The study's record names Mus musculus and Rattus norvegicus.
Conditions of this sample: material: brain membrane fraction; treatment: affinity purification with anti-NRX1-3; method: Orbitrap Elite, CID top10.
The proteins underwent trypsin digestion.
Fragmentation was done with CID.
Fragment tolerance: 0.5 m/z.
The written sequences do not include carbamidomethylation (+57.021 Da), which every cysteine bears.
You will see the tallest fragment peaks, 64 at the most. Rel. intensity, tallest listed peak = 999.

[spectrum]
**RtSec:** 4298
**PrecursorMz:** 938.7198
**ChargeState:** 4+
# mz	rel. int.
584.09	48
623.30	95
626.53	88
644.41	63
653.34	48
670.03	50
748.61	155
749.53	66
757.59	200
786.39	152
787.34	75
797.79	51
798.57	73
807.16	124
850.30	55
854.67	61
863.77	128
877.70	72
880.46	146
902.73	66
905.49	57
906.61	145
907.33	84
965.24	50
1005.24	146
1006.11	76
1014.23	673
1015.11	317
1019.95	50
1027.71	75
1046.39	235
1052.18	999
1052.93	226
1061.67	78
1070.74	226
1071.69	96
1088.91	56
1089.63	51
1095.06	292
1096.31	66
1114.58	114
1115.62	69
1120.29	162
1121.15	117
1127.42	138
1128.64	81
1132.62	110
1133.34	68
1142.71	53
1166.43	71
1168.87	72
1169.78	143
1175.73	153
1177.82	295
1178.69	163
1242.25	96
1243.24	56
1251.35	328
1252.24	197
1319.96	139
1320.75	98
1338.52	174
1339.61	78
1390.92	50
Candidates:
  EVELKPYIAAHFDVLPTEFTLGDDKHYGGFTNK 99%
Mods: none
Molecular formula: C174H255N41O52
Theoretical neutral mass: 3750.8570 Da
Share of listed intensity explained: 50%
Cleavages seen: 13 of 32
Measured neutral mass: 3750.850 Da
Marked peaks:
- y28^3, 1052.18
- y18^2, 1014.23
- y22^2, 1251.35
- y21^2, 1177.82
- y19^2, 1070.74
- b13^2, 757.59
- y12, 1338.52
- y20^2, 1120.29
- y7, 786.39
- y23^2, 1319.96
- b15^2, 863.77
- b14^2, 807.16
- b10, 1114.58
- y22-18^2, 1242.25
- y6, 623.30
- b11^2, 626.53
- y12 13C, 1339.61
- y7 13C, 787.34
- y10, 1166.43
- b10 13C, 1115.62
- y15^2, 850.30
- y25^2, 1390.92